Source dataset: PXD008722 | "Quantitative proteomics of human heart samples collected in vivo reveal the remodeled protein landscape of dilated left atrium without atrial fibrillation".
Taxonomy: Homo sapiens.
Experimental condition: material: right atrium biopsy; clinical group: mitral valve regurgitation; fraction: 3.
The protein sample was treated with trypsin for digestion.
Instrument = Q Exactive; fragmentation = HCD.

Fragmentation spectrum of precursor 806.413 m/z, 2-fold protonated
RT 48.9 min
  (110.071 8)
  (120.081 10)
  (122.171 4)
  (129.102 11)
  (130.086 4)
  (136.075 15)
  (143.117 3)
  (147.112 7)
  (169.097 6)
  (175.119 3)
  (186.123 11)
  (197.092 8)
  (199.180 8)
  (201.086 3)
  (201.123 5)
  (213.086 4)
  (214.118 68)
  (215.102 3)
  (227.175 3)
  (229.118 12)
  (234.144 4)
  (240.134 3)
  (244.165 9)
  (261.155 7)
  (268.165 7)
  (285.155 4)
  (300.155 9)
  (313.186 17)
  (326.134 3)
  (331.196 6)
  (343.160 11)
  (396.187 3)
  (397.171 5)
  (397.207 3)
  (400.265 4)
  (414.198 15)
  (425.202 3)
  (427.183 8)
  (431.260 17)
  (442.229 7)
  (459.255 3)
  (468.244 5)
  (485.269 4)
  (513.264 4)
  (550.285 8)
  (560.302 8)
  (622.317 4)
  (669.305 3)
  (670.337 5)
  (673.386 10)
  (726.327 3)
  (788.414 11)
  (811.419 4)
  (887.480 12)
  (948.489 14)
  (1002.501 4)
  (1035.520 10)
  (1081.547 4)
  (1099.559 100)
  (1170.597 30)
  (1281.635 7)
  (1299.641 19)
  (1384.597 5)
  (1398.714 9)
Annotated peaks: 147.112 y1 | 261.155 y3 | 431.260 y5 | 560.302 y6 | 673.386 y7 | 788.414 y8 | 887.480 y9 | 1002.501 y10 | 1099.559 y11 | 550.285 y11++ | 1170.597 y12 | 1299.641 y13 | 1398.714 y14 | 214.118 b2 | 313.186 b3 | 442.229 b4 | 513.264 b5 | 129.102 y1-H2O | 130.086 y1-NH3 | 1081.547 y11-H2O | 1281.635 y13-H2O | 197.092 b2-NH3 | 425.202 b4-NH3 | 186.123 a2 | 485.269 a5 | 169.097 AP internal | 201.086 EA internal | 201.123 VE-CO internal | 213.086 PD internal | 215.102 DV internal | 229.118 VE internal | 285.155 GLGG internal | 300.155 VEA internal | 343.160 NVE internal | 397.207 VEAP internal | 414.198 NVEA internal | 427.183 PDVN(deam) internal | 669.305 PDVN(deam)LE internal
Plausible peptides:
1. VNVEAPDVN(deam)LEGLGGK | 99%
PTMs: deamidation on N9
Formula: C69H114N18O26
Theoretical neutral mass: 1610.8152 Da
Explained intensity: 76%
Backbone bonds with an ion: 12 of 15
Protein: Neuroblast differentiation-associated protein AHNAK (AHNAK, Q09666)
Taxon: Homo sapiens